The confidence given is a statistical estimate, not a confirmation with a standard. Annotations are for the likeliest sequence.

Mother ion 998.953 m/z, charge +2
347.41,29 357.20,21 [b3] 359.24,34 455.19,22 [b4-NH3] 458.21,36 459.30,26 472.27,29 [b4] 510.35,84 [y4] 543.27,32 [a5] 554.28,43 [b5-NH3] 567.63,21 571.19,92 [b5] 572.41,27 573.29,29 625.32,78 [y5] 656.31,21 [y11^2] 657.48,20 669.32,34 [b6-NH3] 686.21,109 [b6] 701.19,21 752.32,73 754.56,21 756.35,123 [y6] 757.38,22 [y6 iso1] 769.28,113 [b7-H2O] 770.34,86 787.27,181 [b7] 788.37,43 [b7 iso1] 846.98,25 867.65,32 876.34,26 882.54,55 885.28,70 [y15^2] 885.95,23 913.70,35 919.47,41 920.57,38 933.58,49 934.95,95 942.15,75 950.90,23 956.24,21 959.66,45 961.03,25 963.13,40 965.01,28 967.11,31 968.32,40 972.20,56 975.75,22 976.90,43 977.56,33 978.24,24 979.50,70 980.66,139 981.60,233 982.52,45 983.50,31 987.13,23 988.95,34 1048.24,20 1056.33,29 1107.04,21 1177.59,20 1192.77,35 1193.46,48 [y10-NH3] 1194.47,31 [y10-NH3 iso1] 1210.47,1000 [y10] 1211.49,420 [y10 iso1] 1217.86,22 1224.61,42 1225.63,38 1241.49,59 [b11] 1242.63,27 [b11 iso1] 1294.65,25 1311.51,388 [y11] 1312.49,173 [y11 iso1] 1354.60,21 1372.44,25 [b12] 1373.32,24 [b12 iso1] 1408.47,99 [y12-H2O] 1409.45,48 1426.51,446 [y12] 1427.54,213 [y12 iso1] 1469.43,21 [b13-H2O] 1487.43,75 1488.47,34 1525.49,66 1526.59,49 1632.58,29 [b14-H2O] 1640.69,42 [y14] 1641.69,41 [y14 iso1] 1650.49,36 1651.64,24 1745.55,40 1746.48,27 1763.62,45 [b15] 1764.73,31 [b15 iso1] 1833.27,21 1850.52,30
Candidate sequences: {"INEDVDTPNGWMDYLSK": "confident"}
Formula: C87H129N21O31S
Matched intensity: 62%
Cleavages seen: 10 of 16
Residues the ladder does not order: I1-N2, P8-W11, Y14-L15, S16-K17

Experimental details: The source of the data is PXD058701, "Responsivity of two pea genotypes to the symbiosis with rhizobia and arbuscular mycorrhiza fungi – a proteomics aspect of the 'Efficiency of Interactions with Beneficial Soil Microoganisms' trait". The sample material stems from Lathyrus oleraceus. Roots ground frozen, phenol extraction with methanol/ammonium acetate precipitation, TCEP/iodoacetamide, trypsin digestion, C18 stage-tip cleanup; label-free nanoLC (PepMap C18) DDA on LTQ-Orbitrap XL. Recorded for this sample: strain: k-3358 (low responsive); material: root; treatment: Rhizobium leguminosarum bv. viciae RCAM 1026 + arbuscular mycorrhizal fungi; time: 4 weeks growth; medium: non-sterile soil. The digest was prepared with trypsin. Frag. method: CID. MS2 resolution: low (0.5 m/z tolerance).